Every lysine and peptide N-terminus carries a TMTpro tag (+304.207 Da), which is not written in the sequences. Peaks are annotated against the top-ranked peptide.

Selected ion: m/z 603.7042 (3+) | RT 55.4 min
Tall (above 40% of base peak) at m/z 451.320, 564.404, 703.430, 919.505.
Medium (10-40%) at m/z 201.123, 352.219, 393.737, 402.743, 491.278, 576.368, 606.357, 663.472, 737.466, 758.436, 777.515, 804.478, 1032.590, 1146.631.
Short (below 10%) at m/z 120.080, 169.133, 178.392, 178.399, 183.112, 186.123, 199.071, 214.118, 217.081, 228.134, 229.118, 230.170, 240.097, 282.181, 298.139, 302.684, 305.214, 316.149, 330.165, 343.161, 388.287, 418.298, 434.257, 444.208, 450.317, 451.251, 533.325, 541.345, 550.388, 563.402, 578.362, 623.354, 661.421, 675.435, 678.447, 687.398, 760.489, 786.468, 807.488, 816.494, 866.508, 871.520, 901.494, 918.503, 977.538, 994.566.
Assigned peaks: 451.32 is y(1) +K; 564.40 is y(2) +L; 663.47 is y(3) +V; 777.52 is y(4) +N; 434.26 is b(1) +E; 491.28 is b(2) +G; 703.43 is b(4) +IV; 804.48 is b(5) +T; 919.51 is b(6) +D; 1032.59 is b(7) +L; 1146.63 is b(8) +N; 760.49 is y(4)-NH3; 786.47 is b(5)-H2O; 901.49 is b(6)-H2O; 576.37 is a(3); 675.44 is a(4); 183.11 is VT-H2O internal; 186.12 is NV-CO internal; 199.07 is TD-H2O internal; 201.12 is VT internal; 214.12 is NV internal; 217.08 is TD internal; 228.13 is LN internal; 229.12 is DL internal; 298.14 is VTD-H2O internal; 316.15 is VTD internal; 330.17 is TDL internal; 343.16 is DLN internal; 444.21 is TDLN internal; 305.21 is tag ion
Best candidate: EGIVTDLNVLK [99%]
Elemental formula: C69[13C]14H143N15[15N]4O24 | Theoretical neutral mass: 1808.0904 Da | Precursor mass error: +0.2 ppm | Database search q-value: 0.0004 | Source protein: Inner membrane assembly complex subunit 22 (INA22, P40576) | Location: 164-174 | Order taken from the database: I3-V4

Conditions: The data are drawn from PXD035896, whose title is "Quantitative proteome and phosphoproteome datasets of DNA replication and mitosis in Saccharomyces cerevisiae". Sample organism: Saccharomyces cerevisiae. Sample details: strain: W303; material: cells; genotype: wild type; medium: YEPD (yeast extract, peptone, glucose); method: TMT isobaric labelling. The digesting enzyme was trypsin. For these spectra the fragmentation method was HCD.